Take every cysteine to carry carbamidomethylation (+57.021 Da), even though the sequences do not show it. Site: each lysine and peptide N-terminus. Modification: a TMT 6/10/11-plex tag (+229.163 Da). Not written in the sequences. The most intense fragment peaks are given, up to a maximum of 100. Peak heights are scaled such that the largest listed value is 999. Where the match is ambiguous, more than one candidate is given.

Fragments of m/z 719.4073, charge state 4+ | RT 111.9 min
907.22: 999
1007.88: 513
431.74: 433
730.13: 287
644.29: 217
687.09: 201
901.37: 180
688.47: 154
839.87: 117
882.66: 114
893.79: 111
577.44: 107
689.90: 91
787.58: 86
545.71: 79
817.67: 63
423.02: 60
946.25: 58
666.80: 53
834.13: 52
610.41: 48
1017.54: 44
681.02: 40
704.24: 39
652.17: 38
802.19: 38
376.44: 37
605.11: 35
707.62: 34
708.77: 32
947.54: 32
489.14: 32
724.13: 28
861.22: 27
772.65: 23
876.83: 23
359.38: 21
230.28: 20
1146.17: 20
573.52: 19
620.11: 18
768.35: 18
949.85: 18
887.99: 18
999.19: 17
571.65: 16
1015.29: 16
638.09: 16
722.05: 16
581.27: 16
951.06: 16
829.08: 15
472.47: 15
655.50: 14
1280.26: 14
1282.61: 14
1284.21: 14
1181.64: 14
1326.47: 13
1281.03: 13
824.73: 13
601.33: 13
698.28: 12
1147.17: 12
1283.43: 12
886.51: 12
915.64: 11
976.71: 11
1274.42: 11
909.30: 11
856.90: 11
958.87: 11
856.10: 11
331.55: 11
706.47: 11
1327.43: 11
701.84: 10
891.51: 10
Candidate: ELTDEEAERLQLEIDQKK 99%
Elemental formula: C116[13C]12H215N28[15N]3O42 | Theoretical neutral mass: 2873.5955 Da | Precursor mass error: +1.6 ppm | Explained intensity: 44% | Backbone bonds with an ion: 11 of 17 | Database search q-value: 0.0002 | Precursor neutral mass: 2873.600 Da
Peaks accounted for: y1 376.44, y3(2+) 431.74, y4(2+) 489.14, y5(2+) 545.71, y10(3+) 577.44, b9(2+) 652.17, y13(3+) 687.09, b4 688.47, y14(3+) 730.13, b11(2+) 772.65, b5 817.67, y17(3+) 839.87, b13(2+) 893.79, b15(2+) 1007.88, b7 1017.54

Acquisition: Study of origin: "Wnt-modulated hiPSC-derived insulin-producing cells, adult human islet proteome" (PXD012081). The analysed material came from Homo sapiens. Sample conditions: run type: fraction series; material: hiPSC-derived pancreatic endocrine cells and adult pancreatic islets (mixed in TMT pool); extract: basic pH reversed-phase peptide fraction. Cleaved with trypsin. Fragment spectra were generated by CID and measured on Orbitrap Fusion. Fragment masses are of low resolution, good to about 0.5 m/z.